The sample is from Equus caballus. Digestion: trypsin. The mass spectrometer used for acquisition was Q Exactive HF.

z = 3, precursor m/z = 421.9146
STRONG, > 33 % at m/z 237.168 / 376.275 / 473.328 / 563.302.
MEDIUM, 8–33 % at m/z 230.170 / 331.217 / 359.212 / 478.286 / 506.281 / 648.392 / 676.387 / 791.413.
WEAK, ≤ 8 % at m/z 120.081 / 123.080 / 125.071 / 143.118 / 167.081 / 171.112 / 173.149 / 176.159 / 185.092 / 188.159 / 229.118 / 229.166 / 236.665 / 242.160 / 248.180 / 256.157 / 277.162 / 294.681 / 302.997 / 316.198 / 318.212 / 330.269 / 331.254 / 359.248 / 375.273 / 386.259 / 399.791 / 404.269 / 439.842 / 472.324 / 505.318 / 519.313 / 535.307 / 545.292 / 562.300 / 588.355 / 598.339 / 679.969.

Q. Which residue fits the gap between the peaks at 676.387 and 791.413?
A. The residue mass of aspartate (D) is 115.027, which matches the gap of 115.026.

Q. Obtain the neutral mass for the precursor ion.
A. 1262.722 Da, which is the difference m/z − 1.00728 multiplied by 3.

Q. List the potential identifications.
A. (+229.16)-EFGIDPK(+229.16)
Confidence: 0.99
Other contenders: none found

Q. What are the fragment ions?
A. 120.081 is imm(F), 143.118 is GI-CO internal, 171.112 is GI internal, 229.118 is ID internal, 230.170 is tag ion, 237.168 is y2^2, 294.681 is y3^2, 331.217 is a1, 359.212 is b1, 359.248 is y1-NH3, 376.275 is y1, 473.328 is y2, 478.286 is a2, 506.281 is b2, 535.307 is a3, 545.292 is b3-H2O, 563.302 is b3, 588.355 is y3, 648.392 is a4, 676.387 is b4, 791.413 is b5

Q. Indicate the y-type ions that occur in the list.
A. y1, y2 and y3.

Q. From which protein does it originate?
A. Glucose-6-phosphate isomerase (GPI, A0A9L0SXU9), residues 343 to 349 (other genes whose proteins hold it: 1).

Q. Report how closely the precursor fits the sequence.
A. theoretical_mz=421.9165; error=-4.5 ppm.

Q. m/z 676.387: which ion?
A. m/z 676.387 = b4; the first 4 residues (EFGI), charge 1+.